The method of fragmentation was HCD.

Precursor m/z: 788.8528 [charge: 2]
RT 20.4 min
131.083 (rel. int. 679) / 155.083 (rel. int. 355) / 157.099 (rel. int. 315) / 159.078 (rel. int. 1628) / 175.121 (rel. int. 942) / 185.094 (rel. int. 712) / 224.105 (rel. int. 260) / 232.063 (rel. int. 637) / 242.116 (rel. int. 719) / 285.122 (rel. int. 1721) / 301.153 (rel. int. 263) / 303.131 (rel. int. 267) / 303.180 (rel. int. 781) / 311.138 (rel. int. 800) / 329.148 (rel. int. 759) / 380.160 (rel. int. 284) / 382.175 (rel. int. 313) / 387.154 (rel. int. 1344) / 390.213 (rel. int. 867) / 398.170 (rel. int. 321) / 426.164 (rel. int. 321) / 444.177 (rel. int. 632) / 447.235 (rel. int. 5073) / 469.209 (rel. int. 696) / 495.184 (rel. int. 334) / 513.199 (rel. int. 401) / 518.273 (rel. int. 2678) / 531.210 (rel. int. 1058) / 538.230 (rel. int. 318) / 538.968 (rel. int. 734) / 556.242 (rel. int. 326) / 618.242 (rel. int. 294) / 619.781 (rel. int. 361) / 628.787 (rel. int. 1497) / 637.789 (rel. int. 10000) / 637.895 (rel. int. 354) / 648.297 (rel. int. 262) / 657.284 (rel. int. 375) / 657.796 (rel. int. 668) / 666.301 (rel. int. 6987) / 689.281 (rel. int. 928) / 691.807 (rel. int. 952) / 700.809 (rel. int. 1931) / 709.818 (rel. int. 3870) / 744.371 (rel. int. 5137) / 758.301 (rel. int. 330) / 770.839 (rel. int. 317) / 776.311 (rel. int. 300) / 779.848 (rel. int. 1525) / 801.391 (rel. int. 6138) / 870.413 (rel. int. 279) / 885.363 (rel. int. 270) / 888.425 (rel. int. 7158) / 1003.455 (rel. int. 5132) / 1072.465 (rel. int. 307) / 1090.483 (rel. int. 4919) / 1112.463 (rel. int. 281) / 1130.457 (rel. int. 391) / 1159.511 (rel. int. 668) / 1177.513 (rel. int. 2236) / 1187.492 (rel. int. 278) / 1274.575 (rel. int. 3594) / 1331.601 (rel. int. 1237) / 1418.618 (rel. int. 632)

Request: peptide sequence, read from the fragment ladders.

Precursor record: m/z 788.8528 | charge 2+ | neutral mass 1575.691 Da.

y ladder, read from the C-terminal end, beginning with water plus a proton (19.018):
y1 175.121: +156.103 = R
y2 303.180: +128.059 = Q
y3 390.213: +87.033 = S
y4 447.235: +57.022 = G
y5 518.273: +71.038 = A
y7 744.371: +226.098 = a gap consistent with E + P
y8 801.391: +57.020 = G
y9 888.425: +87.034 = S
y10 1003.455: +115.030 = D
y11 1090.483: +87.028 = S
y12 1177.513: +87.030 = S
y13 1274.575: +97.062 = P
y14 1331.601: +57.026 = G
y15 1418.618: +87.017 = S
End of the y ladder to MH+: 158.08 = a gap consistent with A + S, or G + T

b ladder as read from the N-terminus, with a proton (1.007) as the base:
b2 159.078: +158.071 = a gap consistent with A + S, or G + T
b4 303.131: +144.053 = a gap consistent with G + S
b? 689.281: +386.150 = a gap, left open
b? 776.311: +87.030 = S
b? 1187.492: +411.181 = a gap, left open
Gap from the last b ion to MH+ - H2O: 371.20 = a gap, left open

The steps fix [158.071 Da]SGPSSDSG[226.098 Da]AGSQR, where a mass stands for residues that they leave open.

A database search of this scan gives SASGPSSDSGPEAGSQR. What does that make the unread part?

Gap 158.071 -> SA (158.069)
Gap 226.098 -> PE (226.095)
Calculated mass 1575.676 Da; observed 1575.691 Da.

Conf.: 0.99
Annotation: 637.789 = y13 2+; 888.425 = y9; 666.301 = y14 2+; 801.391 = y8; 744.371 = y7; 1003.455 = y10; 447.235 = y4; 1090.483 = y11; 709.818 = y15 2+; 1274.575 = y13; 518.273 = y5; 1177.513 = y12; 700.809 = y15-H2O 2+; 285.122 = b4-H2O; 159.078 = b2; 779.848 = prec-H2O 2+; 628.787 = y13-H2O 2+; 387.154 = internal-PSSD; 1331.601 = y14; 531.210 = internal-PSSDSG; 175.121 = y1; 689.281 = b8; 390.213 = y3; 303.180 = y2; 329.148 = internal-SGPS; 242.116 = internal-SGP; 185.094 = internal-PS; 469.209 = b6-H2O; 131.083 = a2; 1159.511 = y12-H2O; 1418.618 = y15; 155.083 = internal-GP; 758.301 = b9-H2O; 556.242 = b7-H2O; 157.099 = internal-PS-CO; 382.175 = b5-H2O; 776.311 = b9; 1112.463 = b13-H2O; 870.413 = y9-H2O; 1187.492 = b14; 303.131 = b4; 224.105 = internal-SGP-H2O